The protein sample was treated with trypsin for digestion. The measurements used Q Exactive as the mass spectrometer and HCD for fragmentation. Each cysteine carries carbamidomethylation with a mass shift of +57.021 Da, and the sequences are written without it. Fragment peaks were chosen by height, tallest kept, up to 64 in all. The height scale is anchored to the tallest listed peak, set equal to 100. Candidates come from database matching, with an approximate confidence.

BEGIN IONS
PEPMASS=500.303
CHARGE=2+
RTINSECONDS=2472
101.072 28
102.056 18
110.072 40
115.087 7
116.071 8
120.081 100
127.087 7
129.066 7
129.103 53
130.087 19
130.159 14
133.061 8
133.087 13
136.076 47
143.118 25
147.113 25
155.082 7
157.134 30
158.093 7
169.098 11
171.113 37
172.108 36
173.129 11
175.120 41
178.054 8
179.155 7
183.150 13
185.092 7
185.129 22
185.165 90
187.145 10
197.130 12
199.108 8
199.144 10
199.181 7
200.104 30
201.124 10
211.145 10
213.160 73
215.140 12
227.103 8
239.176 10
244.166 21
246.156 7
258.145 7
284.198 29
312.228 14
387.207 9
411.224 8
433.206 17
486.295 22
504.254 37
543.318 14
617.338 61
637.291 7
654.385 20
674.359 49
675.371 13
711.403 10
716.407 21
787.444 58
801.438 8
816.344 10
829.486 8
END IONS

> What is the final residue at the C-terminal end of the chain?
That is arginine (R).

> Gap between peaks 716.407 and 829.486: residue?
A difference of 113.079 is observed; it matches leucine or isoleucine (L/I), residue mass 113.084.

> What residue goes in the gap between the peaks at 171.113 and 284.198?
The gap is 113.085, which matches leucine or isoleucine (L/I), residue mass 113.084.

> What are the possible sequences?
VALVLGSGGAR
Reliability: 99%

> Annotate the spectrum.
617.34 [y7+], 175.12 [y1+], 504.25 [y6+], 171.11 [b2+], 284.20 [b3+], 143.12 [a2+], 716.41 [y8+], 829.49 [y9+], 246.16 [y2+], 158.09 [y1-NH3+]

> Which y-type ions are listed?
y1, y2, y6, y7, y8 and y9.

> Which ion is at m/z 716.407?
Identity of m/z 716.407: y8+ - the last 8 residues (VLGSGGAR), charge 1+.